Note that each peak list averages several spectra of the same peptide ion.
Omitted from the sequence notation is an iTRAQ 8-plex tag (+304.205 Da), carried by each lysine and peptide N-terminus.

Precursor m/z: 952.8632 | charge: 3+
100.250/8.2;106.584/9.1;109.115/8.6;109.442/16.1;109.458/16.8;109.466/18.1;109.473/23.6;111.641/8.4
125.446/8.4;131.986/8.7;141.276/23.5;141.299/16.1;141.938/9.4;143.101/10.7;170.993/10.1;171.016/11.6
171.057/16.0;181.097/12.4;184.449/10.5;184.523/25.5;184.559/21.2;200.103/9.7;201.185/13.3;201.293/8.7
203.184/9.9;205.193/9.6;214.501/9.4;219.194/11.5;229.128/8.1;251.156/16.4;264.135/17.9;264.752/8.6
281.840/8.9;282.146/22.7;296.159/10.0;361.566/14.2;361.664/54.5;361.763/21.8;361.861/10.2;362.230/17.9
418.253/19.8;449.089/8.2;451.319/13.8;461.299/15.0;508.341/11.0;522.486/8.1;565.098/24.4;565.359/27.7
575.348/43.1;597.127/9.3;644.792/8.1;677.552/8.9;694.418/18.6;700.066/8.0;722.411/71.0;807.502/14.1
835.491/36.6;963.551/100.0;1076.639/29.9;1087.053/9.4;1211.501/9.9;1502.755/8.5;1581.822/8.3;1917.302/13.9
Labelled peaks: {"451.32": "y(1)", "508.34": "y(2)", "565.36": "y(3)", "362.23": "b(1)", "461.30": "b(2)", "575.35": "b(3)", "722.41": "b(4)", "835.49": "b(5)", "963.55": "b(6)", "1076.64": "b(7)", "694.42": "a(4)", "807.50": "a(5)"}
Best candidate: GVNFIQIPTTVMAQVDSSVGGK
Chance of being right: 0.90
Competing matches: none in contention
Mods: only the fixed ones; Monoisotopic mass: 2855.5676 Da; Source protein: 3-dehydroquinate synthase, chloroplastic (DHQS, Q8VYV7); Protein's organism: Arabidopsis thaliana; Order not fixed by the main ion series: P8-V19

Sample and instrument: Taxonomy: Arabidopsis thaliana. Note that fragmentation was by HCD.